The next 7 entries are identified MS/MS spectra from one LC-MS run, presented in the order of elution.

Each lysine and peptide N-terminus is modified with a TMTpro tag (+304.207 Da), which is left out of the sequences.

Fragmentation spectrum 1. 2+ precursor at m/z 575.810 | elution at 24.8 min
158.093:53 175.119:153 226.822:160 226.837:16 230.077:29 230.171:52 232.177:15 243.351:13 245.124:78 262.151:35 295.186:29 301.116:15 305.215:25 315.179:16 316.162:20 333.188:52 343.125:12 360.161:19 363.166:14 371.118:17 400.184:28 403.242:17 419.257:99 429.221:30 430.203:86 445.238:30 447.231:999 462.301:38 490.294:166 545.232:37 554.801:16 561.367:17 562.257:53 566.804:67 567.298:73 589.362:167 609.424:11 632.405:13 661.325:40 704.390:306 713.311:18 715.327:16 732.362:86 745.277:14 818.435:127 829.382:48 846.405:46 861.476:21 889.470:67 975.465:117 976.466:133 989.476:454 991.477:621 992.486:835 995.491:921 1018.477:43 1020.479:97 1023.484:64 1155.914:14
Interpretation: NAVDNASR (99%)
Marked peaks: y1+ = 175.119 | y2+ = 262.151 | y3+ = 333.188 | y4+ = 447.231 | y5+ = 562.257 | y6+ = 661.325 | y7+ = 732.362 | b1+ = 419.257 | b2+ = 490.294 | b3+ = 589.362 | b4+ = 704.390 | b5+ = 818.435 | b6+ = 889.470 | y1-NH3+ = 158.093 | y2-NH3+ = 245.124 | y3-H2O+ = 315.179 | y3-NH3+ = 316.162 | y4-H2O+ = 429.221 | y4-NH3+ = 430.203 | y5-NH3+ = 545.232 | a2+ = 462.301 | a3+ = 561.367 | a6+ = 861.476 | prec-H2O++ = 566.804 | prec-NH3++ = 567.298 | internal DN = 230.077 | internal DNA = 301.116 | internal AVDN = 400.184 | intact tag = 305.215

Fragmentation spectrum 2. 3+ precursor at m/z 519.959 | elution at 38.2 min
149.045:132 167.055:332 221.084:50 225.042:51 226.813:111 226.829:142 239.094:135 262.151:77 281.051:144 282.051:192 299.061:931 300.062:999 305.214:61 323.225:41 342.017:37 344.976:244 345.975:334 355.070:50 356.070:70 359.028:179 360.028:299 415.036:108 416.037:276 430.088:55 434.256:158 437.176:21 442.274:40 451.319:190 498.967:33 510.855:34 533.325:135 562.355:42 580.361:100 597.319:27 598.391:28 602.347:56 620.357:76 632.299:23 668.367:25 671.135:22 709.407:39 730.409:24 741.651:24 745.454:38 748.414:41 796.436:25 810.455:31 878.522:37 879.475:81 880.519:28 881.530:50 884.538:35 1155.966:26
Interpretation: EVSQTEEK (90%)
Marked peaks: y1+ = 451.319 | y2+ = 580.361 | y3+ = 709.407 | y4+ = 810.455 | b1+ = 434.256 | b2+ = 533.325 | b3+ = 620.357 | b4+ = 748.414 | y2-H2O+ = 562.355 | b3-H2O+ = 602.347 | b4-H2O+ = 730.409 | intact tag = 305.214

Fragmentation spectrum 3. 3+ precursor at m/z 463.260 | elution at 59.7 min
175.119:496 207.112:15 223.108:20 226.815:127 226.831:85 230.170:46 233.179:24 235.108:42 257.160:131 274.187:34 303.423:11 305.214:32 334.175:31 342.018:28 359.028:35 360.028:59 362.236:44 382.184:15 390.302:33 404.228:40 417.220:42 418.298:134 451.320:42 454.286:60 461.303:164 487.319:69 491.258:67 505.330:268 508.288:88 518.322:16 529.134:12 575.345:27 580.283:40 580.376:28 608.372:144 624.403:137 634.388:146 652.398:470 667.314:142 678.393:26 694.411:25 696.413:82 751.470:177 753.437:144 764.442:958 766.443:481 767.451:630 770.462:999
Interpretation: GVFISYQNR (99%)
Marked peaks: y1+ = 175.119 | y3+ = 417.220 | y4+ = 580.283 | y5+ = 667.314 | b1+ = 362.236 | b2+ = 461.303 | b3+ = 608.372 | a3+ = 580.376 | intact tag = 305.214

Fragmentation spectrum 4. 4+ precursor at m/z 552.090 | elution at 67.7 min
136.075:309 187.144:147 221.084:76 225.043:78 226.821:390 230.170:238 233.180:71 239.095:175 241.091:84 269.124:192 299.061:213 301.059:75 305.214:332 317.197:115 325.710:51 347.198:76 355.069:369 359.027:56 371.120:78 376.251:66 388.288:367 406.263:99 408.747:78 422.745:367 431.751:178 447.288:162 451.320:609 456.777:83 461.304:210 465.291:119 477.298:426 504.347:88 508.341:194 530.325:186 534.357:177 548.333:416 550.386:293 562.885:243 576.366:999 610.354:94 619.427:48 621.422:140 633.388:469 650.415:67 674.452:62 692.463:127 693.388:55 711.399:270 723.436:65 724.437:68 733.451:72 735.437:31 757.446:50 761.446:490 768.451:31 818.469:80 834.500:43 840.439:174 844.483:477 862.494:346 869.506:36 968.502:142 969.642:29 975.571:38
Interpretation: AATYEQIKAAVK (99%)
Marked peaks: y1+ = 451.320 | y2+ = 550.386 | y3+ = 621.422 | y4+ = 692.463 | y5++ = 562.885 | y6++ = 619.427 | b1+ = 376.251 | b2+ = 447.288 | b3+ = 548.333 | b4+ = 711.399 | b5+ = 840.439 | b6+ = 968.502 | b8++ = 757.446 | y4-H2O+ = 674.452 | b3-H2O+ = 530.325 | b4-H2O+ = 693.388 | b11-NH3++ = 869.506 | immonium Y = 136.075 | intact tag = 305.214

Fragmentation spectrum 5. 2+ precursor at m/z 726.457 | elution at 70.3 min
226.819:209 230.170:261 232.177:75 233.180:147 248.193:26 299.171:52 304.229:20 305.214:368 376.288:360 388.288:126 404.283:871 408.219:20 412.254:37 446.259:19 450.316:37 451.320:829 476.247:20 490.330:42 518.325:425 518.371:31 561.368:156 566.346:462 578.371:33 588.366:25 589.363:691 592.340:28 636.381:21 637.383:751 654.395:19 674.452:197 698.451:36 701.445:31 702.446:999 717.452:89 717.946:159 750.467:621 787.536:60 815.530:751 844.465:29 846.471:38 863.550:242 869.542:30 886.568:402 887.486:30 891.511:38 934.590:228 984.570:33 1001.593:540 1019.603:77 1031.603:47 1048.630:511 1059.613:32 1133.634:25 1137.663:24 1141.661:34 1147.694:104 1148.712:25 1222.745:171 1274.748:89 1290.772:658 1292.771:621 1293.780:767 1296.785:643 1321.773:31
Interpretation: VNALLADK (99%)
Marked peaks: y1+ = 451.320 | y2+ = 566.346 | y3+ = 637.383 | y4+ = 750.467 | y5+ = 863.550 | y6+ = 934.590 | y7+ = 1048.630 | b1+ = 404.283 | b2+ = 518.325 | b3+ = 589.363 | b4+ = 702.446 | b5+ = 815.530 | b6+ = 886.568 | b7+ = 1001.593 | y7-NH3+ = 1031.603 | b6-NH3+ = 869.542 | b7-NH3+ = 984.570 | a1+ = 376.288 | a2+ = 490.330 | a3+ = 561.368 | a4+ = 674.452 | a5+ = 787.536 | prec-H2O++ = 717.452 | prec-NH3++ = 717.946 | internal NAL = 299.171 | internal NALL = 412.254 | intact tag = 305.214

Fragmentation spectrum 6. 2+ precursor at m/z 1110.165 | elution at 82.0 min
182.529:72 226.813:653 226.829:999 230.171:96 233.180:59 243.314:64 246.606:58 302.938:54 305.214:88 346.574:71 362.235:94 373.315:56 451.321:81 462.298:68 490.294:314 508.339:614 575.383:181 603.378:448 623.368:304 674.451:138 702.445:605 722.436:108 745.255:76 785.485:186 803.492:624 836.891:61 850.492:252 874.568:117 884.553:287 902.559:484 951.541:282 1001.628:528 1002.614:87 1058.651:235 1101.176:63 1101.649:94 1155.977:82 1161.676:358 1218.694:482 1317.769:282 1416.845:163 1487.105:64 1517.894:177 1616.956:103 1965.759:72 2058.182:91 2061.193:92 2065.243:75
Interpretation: GQLVTVVGPITGAVDGK (99%)
Marked peaks: y1+ = 451.321 | y2+ = 508.339 | y3+ = 623.368 | y4+ = 722.436 | y6+ = 850.492 | y7+ = 951.541 | y9+ = 1161.676 | y10+ = 1218.694 | y11+ = 1317.769 | y12+ = 1416.845 | y13+ = 1517.894 | y14+ = 1616.956 | b1+ = 362.235 | b2+ = 490.294 | b3+ = 603.378 | b4+ = 702.445 | b5+ = 803.492 | b6+ = 902.559 | b7+ = 1001.628 | b8+ = 1058.651 | b5-H2O+ = 785.485 | b6-H2O+ = 884.553 | a2+ = 462.298 | a3+ = 575.383 | a4+ = 674.451 | a6+ = 874.568 | prec-NH3++ = 1101.649 | intact tag = 305.214

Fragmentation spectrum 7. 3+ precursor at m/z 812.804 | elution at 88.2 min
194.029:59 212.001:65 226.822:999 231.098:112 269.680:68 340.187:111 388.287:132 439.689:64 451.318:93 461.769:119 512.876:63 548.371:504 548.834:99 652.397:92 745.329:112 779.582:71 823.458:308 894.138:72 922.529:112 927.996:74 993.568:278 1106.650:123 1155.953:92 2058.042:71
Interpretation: TVFGNVALPLELDNTPK (90%)
Marked peaks: y1+ = 451.318 | y2+ = 548.371 | b3+ = 652.397 | b5+ = 823.458 | b6+ = 922.529 | b7+ = 993.568 | b8+ = 1106.650 | internal PLE = 340.187

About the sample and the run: The proteins were cleaved with trypsin. Note that the instrument was Orbitrap Fusion Lumos.